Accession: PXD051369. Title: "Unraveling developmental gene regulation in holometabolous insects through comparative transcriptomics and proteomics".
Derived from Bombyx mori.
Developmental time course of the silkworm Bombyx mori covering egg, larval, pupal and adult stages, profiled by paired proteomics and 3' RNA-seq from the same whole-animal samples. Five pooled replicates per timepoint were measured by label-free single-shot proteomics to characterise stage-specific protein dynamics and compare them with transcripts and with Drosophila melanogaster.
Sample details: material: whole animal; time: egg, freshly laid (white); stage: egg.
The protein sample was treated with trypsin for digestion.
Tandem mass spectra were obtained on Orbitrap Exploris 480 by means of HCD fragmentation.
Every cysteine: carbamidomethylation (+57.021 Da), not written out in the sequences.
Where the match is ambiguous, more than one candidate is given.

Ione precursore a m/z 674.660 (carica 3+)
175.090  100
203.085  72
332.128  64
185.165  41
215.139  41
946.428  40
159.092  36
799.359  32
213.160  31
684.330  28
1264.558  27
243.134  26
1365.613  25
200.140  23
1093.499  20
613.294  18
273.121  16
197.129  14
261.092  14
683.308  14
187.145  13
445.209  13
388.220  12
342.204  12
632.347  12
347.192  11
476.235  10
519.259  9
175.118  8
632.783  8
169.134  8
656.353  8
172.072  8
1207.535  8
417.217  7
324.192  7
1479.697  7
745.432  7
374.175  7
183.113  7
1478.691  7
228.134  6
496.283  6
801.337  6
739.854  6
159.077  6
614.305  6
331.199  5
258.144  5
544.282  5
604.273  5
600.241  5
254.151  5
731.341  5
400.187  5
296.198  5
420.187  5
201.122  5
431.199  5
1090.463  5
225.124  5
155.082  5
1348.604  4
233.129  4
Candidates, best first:
* AMEIVLTGNFFDAHEAEK (confident)
Chemical formula: C90H136N22O29S; Calculated mass: 2020.9564 Da; Bonds covered: 14 of 17; Neutral mass: 2020.958 Da
Peak assignments:
175.090  100 <a_2>
203.085  72 <b_2>
332.128  64 <b_3>
185.165  41 <int(IV-CO)>
215.139  41 <int(LT)>
946.428  40 <y_8>
159.092  36 <unknown>
799.359  32 <y_7>
213.160  31 <int(IV)>
684.330  28 <y_6>
1264.558  27 <y_11>
243.134  26 <int(EI)>
1365.613  25 <y_12>
200.140  23 <unknown>
1093.499  20 <y_9>
613.294  18 <y_5>
273.121  16 <int(TGN)>
197.129  14 <int(LT-H2O)>
261.092  14 <int(ME)>
683.308  14 <y_12++>
187.145  13 <int(LT-CO)>
445.209  13 <b_4>
388.220  12 <unknown>
342.204  12 <int(EIV)>
632.347  12 <unknown>
347.192  11 <y_3>
476.235  10 <y_4>
519.259  9 <unknown>
175.118  8 <unknown>
632.783  8 <y_11++>
169.134  8 <unknown>
656.353  8 <unknown>
172.072  8 <int(GN)>
1207.535  8 <y_10>
417.217  7 <a_4>
324.192  7 <int(EIV-H2O)>
1479.697  7 <y_13 iso1>
745.432  7 <unknown>
374.175  7 <int(MEI)>
183.113  7 <unknown>
1478.691  7 <y_13>
228.134  6 <unknown>
496.283  6 <unknown>
801.337  6 <unknown>
739.854  6 <y_13++>
159.077  6 <int(TG)>
614.305  6 <unknown>
331.199  5 <unknown>
258.144  5 <y_2-H2O>
544.282  5 <b_5>
604.273  5 <y_10++>
600.241  5 <unknown>
254.151  5 <unknown>
731.341  5 <y_13-NH3++>
400.187  5 <y_7++>
296.198  5 <unknown>
420.187  5 <int(TGNF)>
201.122  5 <unknown>
431.199  5 <unknown>
1090.463  5 <unknown>
225.124  5 <int(EI-H2O)>
155.082  5 <unknown>
1348.604  4 <unknown>
233.129  4 <unknown>
Looks chimeric with: KKPVALLM(ox)HGLLGSADDWLLMGPSK/4 at m/z 674.12, with y_3 (331.199), y_4 (388.220), y_5 (519.259), y_6 (632.347), y_7 (745.432)